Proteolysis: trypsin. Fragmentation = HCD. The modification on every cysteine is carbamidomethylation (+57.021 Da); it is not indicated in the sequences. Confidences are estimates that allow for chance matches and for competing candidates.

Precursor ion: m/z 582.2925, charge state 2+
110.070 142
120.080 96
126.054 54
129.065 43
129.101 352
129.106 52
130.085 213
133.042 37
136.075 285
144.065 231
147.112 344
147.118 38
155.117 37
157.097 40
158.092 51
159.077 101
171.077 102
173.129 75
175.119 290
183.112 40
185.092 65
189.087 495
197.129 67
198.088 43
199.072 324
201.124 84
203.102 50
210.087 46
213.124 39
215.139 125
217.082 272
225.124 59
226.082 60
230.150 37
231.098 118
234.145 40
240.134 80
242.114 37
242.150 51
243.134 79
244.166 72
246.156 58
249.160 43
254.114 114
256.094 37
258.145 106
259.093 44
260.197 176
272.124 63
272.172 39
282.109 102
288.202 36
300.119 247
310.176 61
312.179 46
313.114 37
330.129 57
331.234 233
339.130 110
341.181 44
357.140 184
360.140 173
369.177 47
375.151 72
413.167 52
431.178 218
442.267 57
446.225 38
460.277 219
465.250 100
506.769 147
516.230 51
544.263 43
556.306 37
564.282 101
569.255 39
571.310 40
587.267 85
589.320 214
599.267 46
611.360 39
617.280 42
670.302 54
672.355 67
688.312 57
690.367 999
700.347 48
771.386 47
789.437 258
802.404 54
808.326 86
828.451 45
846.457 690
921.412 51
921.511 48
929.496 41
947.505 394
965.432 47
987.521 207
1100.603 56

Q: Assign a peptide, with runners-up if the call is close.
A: N[+0.9840]TTGVTEEALK (0.99)

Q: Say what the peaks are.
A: y1-H2O 129.101; y1-NH3 130.085; y1 147.112; GV internal 157.097; TG internal 159.077; VT-CO internal 173.129; VT-H2O internal 183.112; TT-H2O internal 185.092; a2 189.087; b2-H2O 199.072; VT internal 201.124; TT internal 203.102; b2 217.082; TE internal 231.098; TGV-H2O internal 240.134; TGV internal 258.145; EE internal 259.093; y2 260.197; b3-H2O 300.119; EEA internal 330.129; y3 331.234; b4-H2O 357.140; TEE internal 360.140; b4 375.151; TEEA internal 431.178; y4-H2O 442.267; y4 460.277; y9-H2O++ 465.250; y5-H2O 571.310; y5 589.320; y6-H2O 672.355; y6 690.367; y7 789.437; y8-H2O 828.451; y8 846.457; y9-H2O 929.496; y9 947.505

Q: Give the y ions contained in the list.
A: y1, y2, y3, y4, y5, y6, y7, y8 and y9.

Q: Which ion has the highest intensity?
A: m/z 690.367 corresponds to y6, i.e. the last 6 residues (TEEALK), charge 1+.